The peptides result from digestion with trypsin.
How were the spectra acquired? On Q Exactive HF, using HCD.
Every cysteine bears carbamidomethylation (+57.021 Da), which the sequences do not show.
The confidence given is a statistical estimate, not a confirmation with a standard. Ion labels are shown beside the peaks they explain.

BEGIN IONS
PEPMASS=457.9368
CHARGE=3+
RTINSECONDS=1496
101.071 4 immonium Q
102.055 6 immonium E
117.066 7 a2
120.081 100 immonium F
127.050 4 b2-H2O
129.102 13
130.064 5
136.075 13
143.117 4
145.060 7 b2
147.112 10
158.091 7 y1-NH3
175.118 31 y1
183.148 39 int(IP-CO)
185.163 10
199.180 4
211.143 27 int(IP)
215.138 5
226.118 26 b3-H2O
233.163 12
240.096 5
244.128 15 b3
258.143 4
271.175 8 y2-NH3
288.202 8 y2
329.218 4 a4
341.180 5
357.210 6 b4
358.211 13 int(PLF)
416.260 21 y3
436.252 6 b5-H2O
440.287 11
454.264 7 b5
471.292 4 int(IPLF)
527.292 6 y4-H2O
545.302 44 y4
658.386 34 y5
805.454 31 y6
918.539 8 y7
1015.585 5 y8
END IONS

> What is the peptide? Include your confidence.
{"GSVIPLFIEQIR": 0.99}

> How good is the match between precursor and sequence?
Calc. m/z 457.9380, error -2.6 ppm.